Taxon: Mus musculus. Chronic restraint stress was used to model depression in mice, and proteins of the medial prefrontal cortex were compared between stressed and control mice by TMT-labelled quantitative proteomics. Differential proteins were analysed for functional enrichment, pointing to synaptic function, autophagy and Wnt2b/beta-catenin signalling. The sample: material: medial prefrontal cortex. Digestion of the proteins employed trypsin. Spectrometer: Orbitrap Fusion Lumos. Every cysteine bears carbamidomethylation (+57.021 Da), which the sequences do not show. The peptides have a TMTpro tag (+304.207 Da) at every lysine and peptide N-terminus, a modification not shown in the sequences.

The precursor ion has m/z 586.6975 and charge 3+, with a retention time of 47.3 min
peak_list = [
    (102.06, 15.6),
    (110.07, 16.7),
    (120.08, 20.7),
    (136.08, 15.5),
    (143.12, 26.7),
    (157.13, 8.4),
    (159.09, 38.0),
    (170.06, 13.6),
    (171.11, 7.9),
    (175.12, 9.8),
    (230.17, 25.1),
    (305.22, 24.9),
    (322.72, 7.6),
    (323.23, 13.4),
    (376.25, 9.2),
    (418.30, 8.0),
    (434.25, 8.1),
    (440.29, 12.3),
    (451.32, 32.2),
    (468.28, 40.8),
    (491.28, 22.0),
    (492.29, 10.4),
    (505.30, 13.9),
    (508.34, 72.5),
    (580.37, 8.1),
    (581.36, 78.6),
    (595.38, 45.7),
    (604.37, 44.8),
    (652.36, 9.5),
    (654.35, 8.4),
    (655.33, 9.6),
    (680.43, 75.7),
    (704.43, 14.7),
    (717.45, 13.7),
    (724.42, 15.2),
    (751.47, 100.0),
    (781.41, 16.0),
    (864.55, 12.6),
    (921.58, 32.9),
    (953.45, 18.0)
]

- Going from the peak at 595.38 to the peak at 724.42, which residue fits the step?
  The interval measures 129.04 and matches glutamate (E), residue mass 129.04.

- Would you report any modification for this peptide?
  No reportable modification.

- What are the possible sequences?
  YIVAIGLESGK [0.99]

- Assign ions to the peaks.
  451.32 (y1), 508.34 (y2), 595.38 (y3), 724.42 (y4), 468.28 (b1), 581.36 (b2), 680.43 (b3), 751.47 (b4), 864.55 (b5), 921.58 (b6), 580.37 (y9-H2O^2+), 440.29 (a1), 143.12 (VA-CO internal), 171.11 (VA internal), 102.06 (imm(E)), 136.08 (imm(Y)), 305.22 (cleaved tag)

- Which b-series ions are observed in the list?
  b1, b2, b3, b4, b5 and b6.

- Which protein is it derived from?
  Elongator complex protein 2 (Elp2, Q91WG4), residues 738 to 748.

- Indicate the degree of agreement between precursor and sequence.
  The deviation from the calculated m/z of 586.6934 is +7.0 ppm.